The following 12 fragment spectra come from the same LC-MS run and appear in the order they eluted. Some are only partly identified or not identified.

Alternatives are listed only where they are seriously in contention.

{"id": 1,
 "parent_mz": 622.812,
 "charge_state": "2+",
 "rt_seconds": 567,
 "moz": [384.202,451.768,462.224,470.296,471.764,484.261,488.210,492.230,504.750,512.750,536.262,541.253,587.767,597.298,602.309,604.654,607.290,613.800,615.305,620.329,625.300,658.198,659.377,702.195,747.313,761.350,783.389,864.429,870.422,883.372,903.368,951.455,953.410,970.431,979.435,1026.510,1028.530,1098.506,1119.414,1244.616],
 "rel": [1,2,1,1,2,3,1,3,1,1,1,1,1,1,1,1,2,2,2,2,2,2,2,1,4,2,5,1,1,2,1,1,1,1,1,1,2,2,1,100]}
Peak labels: y4 (492.230) | y5 (620.329) | y6 (783.389) | y8 (1026.510) | b5 (625.300) | b9 (1098.506) | y5-H2O (602.309) | y8-H2O++ (504.750) | b5-H2O (607.290) | b7-H2O (864.429) | b8-H2O (951.455) | prec-H2O++ (613.800) | prec (1244.616)
Best candidate: FADKYKESEK 0.90
Calculated monoisotopic mass: 1243.6085 Da
Neutral mass: 1243.609 Da

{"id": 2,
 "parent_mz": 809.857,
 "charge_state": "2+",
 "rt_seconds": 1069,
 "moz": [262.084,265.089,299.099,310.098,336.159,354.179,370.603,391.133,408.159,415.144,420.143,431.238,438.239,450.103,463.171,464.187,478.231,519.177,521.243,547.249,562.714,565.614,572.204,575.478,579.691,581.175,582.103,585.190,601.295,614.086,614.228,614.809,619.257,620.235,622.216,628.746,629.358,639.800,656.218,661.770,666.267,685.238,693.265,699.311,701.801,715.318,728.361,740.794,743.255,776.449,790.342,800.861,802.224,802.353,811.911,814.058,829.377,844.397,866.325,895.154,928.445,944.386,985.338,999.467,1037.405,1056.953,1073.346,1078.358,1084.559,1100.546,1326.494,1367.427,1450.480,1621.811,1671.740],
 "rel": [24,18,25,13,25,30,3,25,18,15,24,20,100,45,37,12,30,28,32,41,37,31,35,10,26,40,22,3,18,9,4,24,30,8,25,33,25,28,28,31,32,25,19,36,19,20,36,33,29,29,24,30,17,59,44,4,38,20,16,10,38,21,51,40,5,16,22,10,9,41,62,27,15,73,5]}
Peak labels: y3 (438.239) | y4 (601.295) | y6 (829.377) | y7 (928.445) | y9 (1100.546) | y10++ (614.809) | b2 (262.084) | b3 (391.133) | b4 (519.177) | b5 (620.235) | b7 (790.342) | prec-H2O++ (800.861)
Best candidate: M(ox)NEQTAVNNYYQK 0.99
Calculated monoisotopic mass: 1617.7093 Da
Neutral mass: 1617.699 Da

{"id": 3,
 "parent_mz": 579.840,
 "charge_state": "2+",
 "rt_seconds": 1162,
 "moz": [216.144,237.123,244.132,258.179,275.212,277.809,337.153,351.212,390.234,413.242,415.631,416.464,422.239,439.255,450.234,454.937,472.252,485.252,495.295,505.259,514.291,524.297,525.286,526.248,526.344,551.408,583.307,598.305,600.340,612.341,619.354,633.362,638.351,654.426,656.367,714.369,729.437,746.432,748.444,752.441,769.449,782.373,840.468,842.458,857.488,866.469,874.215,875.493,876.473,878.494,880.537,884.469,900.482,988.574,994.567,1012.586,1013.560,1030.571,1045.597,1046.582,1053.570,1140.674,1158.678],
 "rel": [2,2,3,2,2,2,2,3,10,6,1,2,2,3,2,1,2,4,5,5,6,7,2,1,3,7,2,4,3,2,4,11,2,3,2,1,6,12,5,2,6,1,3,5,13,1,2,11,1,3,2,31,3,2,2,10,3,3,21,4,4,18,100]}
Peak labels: y2 (275.212) | y3 (390.234) | y4 (505.259) | y5 (633.362) | y6 (746.432) | y7 (875.493) | y8 (988.574) | y9 (1045.597) | b4 (413.242) | b6 (654.426) | b7 (769.449) | b8 (884.469) | b9 (1012.586) | y2-NH3 (258.179) | y7-H2O (857.488) | y9-H2O++ (514.291) | b8-H2O (866.469) | b9-H2O (994.567) | prec (1158.678)
Best candidate: LGLELKDDKK 0.99
Calculated monoisotopic mass: 1157.6656 Da
Neutral mass: 1157.665 Da

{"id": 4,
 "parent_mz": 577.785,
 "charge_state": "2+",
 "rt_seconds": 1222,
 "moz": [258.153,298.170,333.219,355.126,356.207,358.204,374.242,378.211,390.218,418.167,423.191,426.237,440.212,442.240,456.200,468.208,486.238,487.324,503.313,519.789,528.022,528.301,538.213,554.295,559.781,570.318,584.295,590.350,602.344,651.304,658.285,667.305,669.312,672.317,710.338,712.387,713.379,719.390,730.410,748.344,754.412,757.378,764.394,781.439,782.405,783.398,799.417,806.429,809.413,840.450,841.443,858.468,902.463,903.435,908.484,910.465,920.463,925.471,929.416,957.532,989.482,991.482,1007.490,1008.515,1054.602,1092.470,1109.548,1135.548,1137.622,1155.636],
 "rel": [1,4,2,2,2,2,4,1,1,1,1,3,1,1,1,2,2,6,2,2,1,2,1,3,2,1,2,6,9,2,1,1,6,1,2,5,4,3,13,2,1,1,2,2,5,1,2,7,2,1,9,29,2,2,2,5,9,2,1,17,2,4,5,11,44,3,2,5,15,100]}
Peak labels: y3 (333.219) | y5 (503.313) | y6 (590.350) | y7 (719.390) | y8 (806.429) | y9 (920.463) | y10 (1007.490) | y9-H2O (902.463) | y9-NH3 (903.435) | y10-H2O (989.482) | b4-H2O (418.167)
Best candidate: FSNSESLGSVK 0.90
Calculated monoisotopic mass: 1153.5615 Da
Neutral mass: 1153.555 Da
Probable co-eluting peptide: TPVQQDIQVK, 2+, precursor 578.32. Ions: y4 (487.324) | b5 (554.295) | y5 (602.344) | y6 (730.410) | b7 (782.405) | y7 (858.468) | b8 (910.465) | y8 (957.532)

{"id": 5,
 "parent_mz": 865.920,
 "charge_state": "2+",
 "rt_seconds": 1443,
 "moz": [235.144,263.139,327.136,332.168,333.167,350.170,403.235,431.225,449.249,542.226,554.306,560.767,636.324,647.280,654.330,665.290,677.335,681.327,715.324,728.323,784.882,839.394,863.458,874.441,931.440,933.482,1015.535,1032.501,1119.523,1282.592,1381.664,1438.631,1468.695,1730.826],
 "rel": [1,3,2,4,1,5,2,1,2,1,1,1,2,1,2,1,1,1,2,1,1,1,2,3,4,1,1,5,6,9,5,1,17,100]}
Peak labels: y7 (874.441) | y8 (931.440) | y9 (1032.501) | y10 (1119.523) | y11 (1282.592) | y12 (1381.664) | y13 (1468.695) | b2 (263.139) | b3 (350.170) | b4-H2O (431.225) | b6-H2O (681.327) | b8-H2O (839.394) | b13-H2O (1438.631) | a2 (235.144) | prec (1730.826)
Best candidate: YVSVYSTGGYTYDKK 0.99
Calculated monoisotopic mass: 1729.8199 Da
Neutral mass: 1729.825 Da

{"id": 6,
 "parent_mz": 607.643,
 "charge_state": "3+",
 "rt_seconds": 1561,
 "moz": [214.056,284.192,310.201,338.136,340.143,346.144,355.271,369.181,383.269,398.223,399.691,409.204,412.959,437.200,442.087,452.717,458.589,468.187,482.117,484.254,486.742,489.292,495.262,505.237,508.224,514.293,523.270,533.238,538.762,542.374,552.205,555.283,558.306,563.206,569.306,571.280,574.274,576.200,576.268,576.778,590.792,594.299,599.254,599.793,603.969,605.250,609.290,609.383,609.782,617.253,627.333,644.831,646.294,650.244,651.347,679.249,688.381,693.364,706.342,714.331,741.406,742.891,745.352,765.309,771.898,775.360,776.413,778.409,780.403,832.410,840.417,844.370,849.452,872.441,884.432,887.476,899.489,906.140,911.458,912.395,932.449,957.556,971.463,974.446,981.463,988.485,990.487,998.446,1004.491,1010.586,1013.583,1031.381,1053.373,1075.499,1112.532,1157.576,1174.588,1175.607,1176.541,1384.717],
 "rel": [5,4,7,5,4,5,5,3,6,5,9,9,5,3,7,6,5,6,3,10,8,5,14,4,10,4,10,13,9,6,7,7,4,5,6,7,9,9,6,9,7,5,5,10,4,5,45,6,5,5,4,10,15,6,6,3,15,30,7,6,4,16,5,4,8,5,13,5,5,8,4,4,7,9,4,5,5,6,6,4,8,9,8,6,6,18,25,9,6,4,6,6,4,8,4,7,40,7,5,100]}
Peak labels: y6 (688.381) | y9 (1004.491) | y10 (1075.499) | y11 (1174.588) | y13 (1384.717) | b3 (338.136) | b4 (437.200) | y11-NH3 (1157.576)
Best candidate: SSYVPLVANDSAENKAR 0.90
Calculated monoisotopic mass: 1819.9064 Da
Neutral mass: 1819.907 Da

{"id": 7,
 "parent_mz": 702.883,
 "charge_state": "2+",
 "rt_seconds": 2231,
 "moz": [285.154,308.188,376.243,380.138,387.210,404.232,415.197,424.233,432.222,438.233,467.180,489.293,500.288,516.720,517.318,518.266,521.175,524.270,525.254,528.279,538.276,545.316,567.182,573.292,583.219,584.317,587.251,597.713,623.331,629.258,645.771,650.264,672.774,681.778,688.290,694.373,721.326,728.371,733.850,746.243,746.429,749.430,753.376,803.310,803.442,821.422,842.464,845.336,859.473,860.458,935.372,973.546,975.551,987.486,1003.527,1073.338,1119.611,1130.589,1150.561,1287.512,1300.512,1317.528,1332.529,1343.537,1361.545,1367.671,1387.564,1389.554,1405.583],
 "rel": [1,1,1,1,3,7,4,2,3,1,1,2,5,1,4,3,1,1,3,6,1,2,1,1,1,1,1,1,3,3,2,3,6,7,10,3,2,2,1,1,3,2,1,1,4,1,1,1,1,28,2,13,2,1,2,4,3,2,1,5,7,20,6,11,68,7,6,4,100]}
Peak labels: y7 (746.429) | y8 (803.442) | y9 (860.458) | y10 (973.546) | b3 (285.154) | b4 (432.222) | b5 (545.316) | y9-H2O (842.464) | b4-NH3 (415.197) | b5-NH3 (528.279) | b6-H2O (584.317) | b8-H2O (728.371) | a4 (404.232) | a5 (517.318) | prec-NH3++ (694.373)
Best candidate: LGNFLGGSVNAVTR 0.90
Calculated monoisotopic mass: 1403.7521 Da
Neutral mass: 1403.751 Da

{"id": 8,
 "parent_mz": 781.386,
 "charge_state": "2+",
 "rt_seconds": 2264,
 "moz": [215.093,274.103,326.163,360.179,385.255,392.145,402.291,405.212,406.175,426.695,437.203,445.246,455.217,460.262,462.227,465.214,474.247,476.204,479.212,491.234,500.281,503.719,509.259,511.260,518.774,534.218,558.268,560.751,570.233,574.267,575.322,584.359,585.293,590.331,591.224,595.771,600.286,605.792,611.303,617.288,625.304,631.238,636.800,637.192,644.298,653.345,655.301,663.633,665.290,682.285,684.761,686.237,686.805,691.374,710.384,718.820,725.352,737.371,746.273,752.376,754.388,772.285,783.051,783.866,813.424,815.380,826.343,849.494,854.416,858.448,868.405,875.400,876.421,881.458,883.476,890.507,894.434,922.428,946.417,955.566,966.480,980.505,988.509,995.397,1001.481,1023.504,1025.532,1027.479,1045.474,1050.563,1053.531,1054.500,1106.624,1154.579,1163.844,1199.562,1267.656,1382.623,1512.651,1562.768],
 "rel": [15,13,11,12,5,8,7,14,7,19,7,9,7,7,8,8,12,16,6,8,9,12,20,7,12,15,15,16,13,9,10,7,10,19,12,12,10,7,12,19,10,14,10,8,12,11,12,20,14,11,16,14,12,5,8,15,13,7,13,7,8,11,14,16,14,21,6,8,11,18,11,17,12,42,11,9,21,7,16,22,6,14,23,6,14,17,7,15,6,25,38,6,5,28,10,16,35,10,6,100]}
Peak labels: y3 (385.255) | y4 (500.281) | y10 (1053.531) | y11 (1154.579) | y12 (1267.656) | y6-NH3 (710.384) | b4-CH4SO (445.246) | b4-H2O (491.234) | b6-CH4SO (617.288)
Best candidate: FM(ox)ITGDPGQVDLPR 0.90
Calculated monoisotopic mass: 1560.7606 Da
Neutral mass: 1560.757 Da

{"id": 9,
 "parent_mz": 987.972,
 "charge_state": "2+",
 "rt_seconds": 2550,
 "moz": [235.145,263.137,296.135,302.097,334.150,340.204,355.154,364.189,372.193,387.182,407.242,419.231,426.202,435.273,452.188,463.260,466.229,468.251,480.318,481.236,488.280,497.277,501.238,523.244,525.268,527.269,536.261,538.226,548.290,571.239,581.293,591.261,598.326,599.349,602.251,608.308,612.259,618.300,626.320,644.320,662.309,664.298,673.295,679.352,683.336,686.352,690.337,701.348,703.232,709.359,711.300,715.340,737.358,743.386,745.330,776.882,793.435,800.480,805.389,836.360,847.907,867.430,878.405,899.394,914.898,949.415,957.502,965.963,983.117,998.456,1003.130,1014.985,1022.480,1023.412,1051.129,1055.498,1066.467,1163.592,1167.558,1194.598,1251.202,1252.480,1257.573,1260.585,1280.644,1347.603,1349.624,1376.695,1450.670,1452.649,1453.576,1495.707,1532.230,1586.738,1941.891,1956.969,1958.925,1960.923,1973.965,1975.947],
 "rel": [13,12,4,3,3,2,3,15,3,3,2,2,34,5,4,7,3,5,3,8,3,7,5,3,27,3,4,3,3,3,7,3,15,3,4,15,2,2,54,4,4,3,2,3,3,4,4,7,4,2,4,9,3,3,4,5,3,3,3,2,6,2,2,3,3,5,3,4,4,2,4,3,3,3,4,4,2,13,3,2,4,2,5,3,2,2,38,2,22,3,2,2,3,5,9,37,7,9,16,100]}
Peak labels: y4 (481.236) | y6 (715.340) | y11 (1349.624) | y12 (1450.670) | b2 (263.137) | b3 (426.202) | b4 (525.268) | b5 (626.320) | b10 (1260.585) | y14-H2O++ (847.907) | b5-H2O (608.308) | a2 (235.145) | a4 (497.277) | a5 (598.326) | internal-YVT (364.189) | internal-STYW (538.226)
Best candidate: YVYVTPSTYWAYGNYK 0.90
Calculated monoisotopic mass: 1973.9200 Da
Neutral mass: 1973.929 Da

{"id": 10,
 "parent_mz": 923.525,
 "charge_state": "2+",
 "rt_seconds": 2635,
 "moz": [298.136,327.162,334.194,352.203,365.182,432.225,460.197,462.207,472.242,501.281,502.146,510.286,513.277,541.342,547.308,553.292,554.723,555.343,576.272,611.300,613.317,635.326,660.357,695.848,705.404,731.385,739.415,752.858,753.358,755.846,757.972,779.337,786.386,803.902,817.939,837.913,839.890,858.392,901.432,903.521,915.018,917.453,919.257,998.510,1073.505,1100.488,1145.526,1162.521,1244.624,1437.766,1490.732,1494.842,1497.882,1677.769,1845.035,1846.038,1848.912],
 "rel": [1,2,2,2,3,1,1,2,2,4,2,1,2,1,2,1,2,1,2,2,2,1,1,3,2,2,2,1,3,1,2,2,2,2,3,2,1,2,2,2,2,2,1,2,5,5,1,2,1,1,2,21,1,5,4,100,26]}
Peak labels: y5 (547.308) | y16 (1494.842) | b3 (352.203) | b7 (660.357) | b8 (731.385) | y16-NH3++ (739.415) | b3-H2O (334.194) | prec-NH3++ (915.018) | prec (1846.038)
Best candidate: TLHPPGGATALIAVIGTEK 0.60
Neutral mass: 1845.035 Da

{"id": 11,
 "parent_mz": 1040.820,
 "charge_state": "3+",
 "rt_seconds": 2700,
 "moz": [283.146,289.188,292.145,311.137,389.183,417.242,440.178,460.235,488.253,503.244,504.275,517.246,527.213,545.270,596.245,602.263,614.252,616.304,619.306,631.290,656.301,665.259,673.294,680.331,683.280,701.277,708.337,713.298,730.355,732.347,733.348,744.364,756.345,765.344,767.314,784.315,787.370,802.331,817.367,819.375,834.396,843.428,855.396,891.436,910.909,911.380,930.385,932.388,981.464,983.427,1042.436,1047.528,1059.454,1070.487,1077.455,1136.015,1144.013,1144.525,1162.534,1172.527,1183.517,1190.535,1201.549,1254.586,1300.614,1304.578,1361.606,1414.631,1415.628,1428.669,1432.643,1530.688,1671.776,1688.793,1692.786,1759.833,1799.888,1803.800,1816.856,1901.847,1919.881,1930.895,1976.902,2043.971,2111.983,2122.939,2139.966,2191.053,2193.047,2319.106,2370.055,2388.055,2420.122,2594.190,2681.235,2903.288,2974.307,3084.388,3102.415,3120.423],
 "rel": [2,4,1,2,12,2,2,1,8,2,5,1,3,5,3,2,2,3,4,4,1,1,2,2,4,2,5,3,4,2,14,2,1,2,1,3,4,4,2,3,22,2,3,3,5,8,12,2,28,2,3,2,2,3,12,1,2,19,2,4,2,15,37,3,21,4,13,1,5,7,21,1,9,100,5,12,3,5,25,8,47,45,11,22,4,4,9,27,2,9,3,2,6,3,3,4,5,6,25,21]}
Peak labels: y3 (289.188) | y4 (417.242) | y5 (504.275) | y6 (619.306) | y7 (733.348) | y8 (834.396) | y9 (981.464) | y10 (1144.525) | y11 (1201.549) | y12 (1300.614) | y13 (1428.669) | y15 (1688.793) | y16 (1759.833) | y17 (1816.856) | y18 (1930.895) | y19 (2043.971) | y20 (2191.053) | y21 (2319.106) | y22 (2420.122) | y24 (2594.190) | y25 (2681.235) | b2 (311.137) | b3 (440.178) | b4 (527.213) | b5 (614.252) | b6 (701.277) | b7 (802.331) | b8 (930.385) | b9 (1077.455) | b10 (1190.535) | b11 (1304.578) | b12 (1361.606) | b13 (1432.643) | b17 (1919.881) | b18 (1976.902) | b19 (2139.966) | b21 (2388.055) | b26 (2903.288) | b27 (2974.307) | y8-NH3 (817.367) | y14-H2O++ (787.370) | y15-NH3 (1671.776) | b5-H2O (596.245) | b7-H2O (784.315) | b9-H2O (1059.454) | b10-H2O (1172.527) | b13-H2O (1414.631) | b13-NH3 (1415.628) | b16-NH3 (1803.800) | b17-H2O (1901.847) | b19-NH3 (2122.939) | b21-H2O (2370.055) | a2 (283.146) | a10 (1162.534) | a19 (2111.983) | prec (3120.423) | internal-PYQ (389.183) | internal-PYQV (488.253) | internal-PYQVG (545.270) | internal-PYQVGY (708.337)
Best candidate: YFESSSTQFINGAPYQVGYFTNDSQAAK 0.99
Calculated monoisotopic mass: 3119.4149 Da
Neutral mass: 3119.438 Da

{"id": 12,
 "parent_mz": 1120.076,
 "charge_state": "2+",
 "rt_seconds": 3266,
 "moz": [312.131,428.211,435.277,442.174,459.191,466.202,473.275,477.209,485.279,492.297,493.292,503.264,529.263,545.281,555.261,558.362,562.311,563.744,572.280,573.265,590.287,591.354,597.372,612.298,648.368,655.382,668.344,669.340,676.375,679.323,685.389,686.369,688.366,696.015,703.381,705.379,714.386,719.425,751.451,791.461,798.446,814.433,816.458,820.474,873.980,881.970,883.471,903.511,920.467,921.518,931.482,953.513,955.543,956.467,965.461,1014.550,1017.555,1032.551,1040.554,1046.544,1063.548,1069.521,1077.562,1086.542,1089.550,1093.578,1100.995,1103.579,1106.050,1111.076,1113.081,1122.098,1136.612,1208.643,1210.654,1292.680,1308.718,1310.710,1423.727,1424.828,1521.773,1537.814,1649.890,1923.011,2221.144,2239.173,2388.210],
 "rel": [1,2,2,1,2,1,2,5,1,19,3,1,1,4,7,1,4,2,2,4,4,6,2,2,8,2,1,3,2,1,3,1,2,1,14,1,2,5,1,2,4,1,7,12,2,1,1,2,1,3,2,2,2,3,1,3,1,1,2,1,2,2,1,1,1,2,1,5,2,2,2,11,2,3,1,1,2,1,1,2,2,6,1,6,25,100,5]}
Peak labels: y3 (435.277) | y4 (492.297) | y5 (591.354) | y7 (719.425) | y8 (820.474) | y9 (921.518) | y11 (1136.612) | y13 (1308.718) | y14 (1423.727) | y16 (1649.890) | y18++ (955.543) | b5 (477.209) | b6 (590.287) | b7 (703.381) | b8 (816.458) | b9 (931.482) | b10 (1032.551) | b11 (1103.579) | y9-H2O (903.511) | y10-H2O (1017.555) | b4-H2O (312.131) | b6-H2O (572.280) | b6-NH3 (573.265) | b8-H2O (798.446) | b11-NH3 (1086.542) | prec-H2O++ (1111.076) | prec (2239.173)
Best candidate: SNGAFILIDTATNTTAGVGFIR 0.90
Calculated monoisotopic mass: 2238.1644 Da
Neutral mass: 2238.137 Da

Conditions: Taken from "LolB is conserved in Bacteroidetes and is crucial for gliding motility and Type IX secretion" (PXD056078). Origin (species): Flavobacterium johnsoniae. Enzymatic digestion was performed using trypsin. Mass spectrometer used: timsTOF Pro.